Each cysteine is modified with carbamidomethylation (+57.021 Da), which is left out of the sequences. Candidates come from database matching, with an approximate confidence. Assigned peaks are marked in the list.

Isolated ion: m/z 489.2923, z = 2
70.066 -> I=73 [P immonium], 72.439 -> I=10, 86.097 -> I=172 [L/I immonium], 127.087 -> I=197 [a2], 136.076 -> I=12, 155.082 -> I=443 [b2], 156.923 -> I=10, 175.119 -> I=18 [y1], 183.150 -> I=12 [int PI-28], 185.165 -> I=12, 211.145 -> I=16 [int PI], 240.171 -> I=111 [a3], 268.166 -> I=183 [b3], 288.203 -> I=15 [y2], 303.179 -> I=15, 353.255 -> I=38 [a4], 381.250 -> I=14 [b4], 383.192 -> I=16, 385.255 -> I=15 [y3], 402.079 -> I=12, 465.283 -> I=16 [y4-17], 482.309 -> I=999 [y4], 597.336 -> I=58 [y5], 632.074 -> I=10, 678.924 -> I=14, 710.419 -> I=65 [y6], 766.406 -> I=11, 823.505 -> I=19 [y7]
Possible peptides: {"GPIIDPPIR": "99%"}
PTMs: none | Formula: C45H76N12O12 | Matched intensity: 95% | Organism: Synechocystis sp.

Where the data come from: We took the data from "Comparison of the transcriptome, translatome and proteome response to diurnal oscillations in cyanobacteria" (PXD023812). The sample under study is from Synechocystis sp. PCC 6803 substr. GT-I. Sample conditions: strain: PCC 6803 substrain GT-I; material: cells; medium: BG-11; setting: turbidostat photobioreactor, artificial day-night light regime, 7% CO2. enzyme=trypsin. For these measurements the instrument was Q Exactive HF and fragmentation was done by HCD.